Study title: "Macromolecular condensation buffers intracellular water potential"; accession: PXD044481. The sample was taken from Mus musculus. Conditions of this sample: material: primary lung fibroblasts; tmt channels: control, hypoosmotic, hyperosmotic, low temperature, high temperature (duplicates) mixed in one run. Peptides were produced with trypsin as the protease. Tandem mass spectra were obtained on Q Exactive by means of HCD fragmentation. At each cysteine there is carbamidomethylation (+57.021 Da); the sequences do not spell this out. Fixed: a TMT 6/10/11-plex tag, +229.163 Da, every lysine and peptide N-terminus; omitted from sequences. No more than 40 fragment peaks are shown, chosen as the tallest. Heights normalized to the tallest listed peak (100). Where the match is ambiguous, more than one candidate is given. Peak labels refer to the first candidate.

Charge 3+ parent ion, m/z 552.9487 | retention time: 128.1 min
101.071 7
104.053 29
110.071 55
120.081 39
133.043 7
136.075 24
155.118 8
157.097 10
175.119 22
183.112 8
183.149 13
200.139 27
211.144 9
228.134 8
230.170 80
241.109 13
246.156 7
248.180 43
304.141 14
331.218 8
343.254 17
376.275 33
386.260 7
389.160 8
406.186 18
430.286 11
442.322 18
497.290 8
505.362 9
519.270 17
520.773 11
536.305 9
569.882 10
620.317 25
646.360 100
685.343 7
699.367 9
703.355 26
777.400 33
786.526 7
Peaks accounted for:
y1 175.119
y2 246.156
y3 406.186
y4 519.270
y5 620.317
b1 331.218
b2 430.286
b4 646.360
b5 777.400
y3-NH3 389.160
y6-CH4SO 703.355
immonium M 104.053
immonium C(cam) 133.043
cleaved tag 230.170
Top candidate: TVTDMLM[Oxidation]TICAR
Conf.: very strong
Also possible: none
Mods: oxidation on M7 | Monoisotopic mass: 1655.8248 Da | Explained intensity: 48% | Bonds covered: 9 of 11 | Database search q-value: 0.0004 | Taxon: Mus musculus | Observed mass: 1655.824 Da